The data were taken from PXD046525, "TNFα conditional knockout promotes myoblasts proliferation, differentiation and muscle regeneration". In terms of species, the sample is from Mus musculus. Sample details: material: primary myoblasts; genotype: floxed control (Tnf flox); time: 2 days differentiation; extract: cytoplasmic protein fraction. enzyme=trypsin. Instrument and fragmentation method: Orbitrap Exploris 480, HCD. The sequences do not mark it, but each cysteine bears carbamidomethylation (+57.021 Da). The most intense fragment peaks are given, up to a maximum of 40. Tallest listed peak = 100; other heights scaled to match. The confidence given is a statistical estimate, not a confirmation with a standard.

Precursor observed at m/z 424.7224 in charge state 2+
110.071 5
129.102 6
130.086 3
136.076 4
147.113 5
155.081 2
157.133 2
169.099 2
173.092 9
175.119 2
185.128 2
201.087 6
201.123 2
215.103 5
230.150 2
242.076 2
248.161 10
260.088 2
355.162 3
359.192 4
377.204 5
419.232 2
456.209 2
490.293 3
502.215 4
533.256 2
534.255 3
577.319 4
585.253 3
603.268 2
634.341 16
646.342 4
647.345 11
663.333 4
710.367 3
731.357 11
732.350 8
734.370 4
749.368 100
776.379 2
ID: VN[+0.9840]GSLETK
Conf.: very high, 99%
Modified residues: deamidation on N2; Monoisotopic mass: 847.4287 Da; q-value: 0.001; Source protein: Non-selective voltage-gated ion channel VDAC1 (Vdac1, Q60932); Position in protein: 67-74
Peak assignments: 129.102 [y(1)-H2O] | 130.086 [y(1)-NH3] | 147.113 [y(1)] | 201.123 [SL internal] | 215.103 [b(2)] | 230.150 [y(2)-H2O] | 242.076 [N[+0.9840]GS-H2O internal] | 248.161 [y(2)] | 260.088 [N[+0.9840]GS internal] | 359.192 [y(3)-H2O] | 377.204 [y(3)] | 577.319 [y(5)] | 634.341 [y(6)] | 731.357 [y(7)-H2O] | 749.368 [y(7)]